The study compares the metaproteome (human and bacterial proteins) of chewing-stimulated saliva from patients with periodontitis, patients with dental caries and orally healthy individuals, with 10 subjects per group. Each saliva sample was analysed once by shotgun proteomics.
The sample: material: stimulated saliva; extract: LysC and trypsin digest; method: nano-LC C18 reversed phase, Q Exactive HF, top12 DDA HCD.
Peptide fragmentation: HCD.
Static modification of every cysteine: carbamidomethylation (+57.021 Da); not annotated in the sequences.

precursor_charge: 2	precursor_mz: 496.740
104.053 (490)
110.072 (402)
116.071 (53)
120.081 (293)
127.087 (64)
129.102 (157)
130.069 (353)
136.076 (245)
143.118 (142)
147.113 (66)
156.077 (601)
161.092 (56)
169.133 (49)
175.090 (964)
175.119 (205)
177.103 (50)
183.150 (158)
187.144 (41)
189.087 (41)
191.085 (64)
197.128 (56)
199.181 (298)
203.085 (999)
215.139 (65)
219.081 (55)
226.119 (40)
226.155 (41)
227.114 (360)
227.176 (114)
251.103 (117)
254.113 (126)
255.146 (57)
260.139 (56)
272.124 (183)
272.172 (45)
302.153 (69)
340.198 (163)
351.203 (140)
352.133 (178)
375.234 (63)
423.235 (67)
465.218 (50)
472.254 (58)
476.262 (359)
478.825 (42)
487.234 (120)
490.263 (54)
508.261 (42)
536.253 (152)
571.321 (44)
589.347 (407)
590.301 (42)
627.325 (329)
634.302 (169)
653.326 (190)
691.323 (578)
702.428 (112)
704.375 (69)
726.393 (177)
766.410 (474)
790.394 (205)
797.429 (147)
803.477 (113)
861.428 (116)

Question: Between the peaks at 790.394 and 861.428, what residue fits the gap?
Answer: The residue matching the gap of 71.034 is alanine (A), residue mass 71.037.

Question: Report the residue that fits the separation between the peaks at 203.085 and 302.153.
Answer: Measured gap 99.068 versus residue mass 99.068: a match to valine (V).

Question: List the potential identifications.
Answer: MAVGFM(ox)LAH
P(correct): 99%

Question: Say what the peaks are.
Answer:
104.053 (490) [immonium M]
110.072 (402) [immonium H]
116.071 (53) [n/a]
120.081 (293) [immonium F]
127.087 (64) [n/a]
129.102 (157) [n/a]
130.069 (353) [n/a]
136.076 (245) [n/a]
143.118 (142) [n/a]
147.113 (66) [n/a]
156.077 (601) [y1]
161.092 (56) [n/a]
169.133 (49) [n/a]
175.090 (964) [a2]
175.119 (205) [n/a]
177.103 (50) [n/a]
183.150 (158) [n/a]
187.144 (41) [n/a]
189.087 (41) [n/a]
191.085 (64) [n/a]
197.128 (56) [n/a]
199.181 (298) [n/a]
203.085 (999) [b2]
215.139 (65) [n/a]
219.081 (55) [n/a]
226.119 (40) [n/a]
226.155 (41) [n/a]
227.114 (360) [y2]
227.176 (114) [n/a]
251.103 (117) [n/a]
254.113 (126) [n/a]
255.146 (57) [n/a]
260.139 (56) [n/a]
272.124 (183) [n/a]
272.172 (45) [n/a]
302.153 (69) [b3]
340.198 (163) [y3]
351.203 (140) [n/a]
352.133 (178) [internal GFM(ox)]
375.234 (63) [n/a]
423.235 (67) [y4-64]
465.218 (50) [internal GFM(ox)L]
472.254 (58) [n/a]
476.262 (359) [n/a]
478.825 (42) [n/a]
487.234 (120) [y4]
490.263 (54) [n/a]
508.261 (42) [n/a]
536.253 (152) [n/a]
571.321 (44) [n/a]
589.347 (407) [n/a]
590.301 (42) [n/a]
627.325 (329) [y6-64]
634.302 (169) [y5]
653.326 (190) [n/a]
691.323 (578) [y6]
702.428 (112) [n/a]
704.375 (69) [n/a]
726.393 (177) [y7-64]
766.410 (474) [n/a]
790.394 (205) [y7]
797.429 (147) [y8-64]
803.477 (113) [n/a]
861.428 (116) [y8]

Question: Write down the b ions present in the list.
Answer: b2 and b3.

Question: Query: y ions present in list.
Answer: y1, y2, y3, y4, y5, y6, y7 and y8.

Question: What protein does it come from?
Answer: Pancreatic alpha-amylase (AMY2A, P04746), residues 338 to 346; the same sequence is also encoded elsewhere (other genes: 4).

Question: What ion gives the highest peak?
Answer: m/z 203.085 is labelled b2, which refers to the first 2 residues (MA), charge 1+.